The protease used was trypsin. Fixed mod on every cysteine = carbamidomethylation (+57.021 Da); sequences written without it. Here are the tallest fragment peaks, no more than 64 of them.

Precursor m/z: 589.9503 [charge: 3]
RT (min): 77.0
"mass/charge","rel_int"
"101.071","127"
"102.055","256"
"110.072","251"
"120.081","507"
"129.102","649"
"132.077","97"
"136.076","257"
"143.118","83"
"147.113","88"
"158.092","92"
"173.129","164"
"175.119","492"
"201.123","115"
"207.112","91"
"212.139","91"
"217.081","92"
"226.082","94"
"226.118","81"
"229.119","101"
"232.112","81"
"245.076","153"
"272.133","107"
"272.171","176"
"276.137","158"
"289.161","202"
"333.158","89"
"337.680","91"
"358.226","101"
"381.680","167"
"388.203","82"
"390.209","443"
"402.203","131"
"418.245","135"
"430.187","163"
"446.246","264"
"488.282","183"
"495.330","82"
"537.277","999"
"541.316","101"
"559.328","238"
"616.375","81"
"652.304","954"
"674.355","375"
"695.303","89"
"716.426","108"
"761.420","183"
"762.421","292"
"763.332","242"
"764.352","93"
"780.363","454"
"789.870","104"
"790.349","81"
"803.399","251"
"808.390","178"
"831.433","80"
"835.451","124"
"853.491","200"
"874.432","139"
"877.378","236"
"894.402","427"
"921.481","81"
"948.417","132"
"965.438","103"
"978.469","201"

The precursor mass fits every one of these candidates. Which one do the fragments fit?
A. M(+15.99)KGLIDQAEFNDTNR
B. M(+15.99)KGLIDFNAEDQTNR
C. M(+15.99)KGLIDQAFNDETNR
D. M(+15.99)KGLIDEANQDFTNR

Answer: D

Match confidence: secure
Ion assignments:
- 101.07: imm Q
- 102.06: imm E
- 120.08: imm F
- 158.09: y1-NH3
- 175.12: y1
- 201.12: internal-ID-CO
- 212.14: b2-CH4SO
- 217.08: internal-DE-CO
- 229.12: internal-ID
- 245.08: internal-DE
- 272.13: y2-NH3
- 276.14: b2
- 289.16: y2
- 333.16: b3
- 337.68: b6^2+
- 381.68: y6-H2O^2+
- 390.21: y3
- 402.20: b7^2+
- 418.25: a4
- 446.25: b4
- 495.33: b5-CH4SO
- 537.28: y4
- 541.32: b5-H2O
- 559.33: b5
- 652.30: y5
- 674.36: b6
- 763.33: y6-NH3
- 780.36: y6
- 803.40: b7
- 874.43: b8
- 877.38: y7-NH3
- 894.40: y7
- 948.42: y8-NH3
- 965.44: y8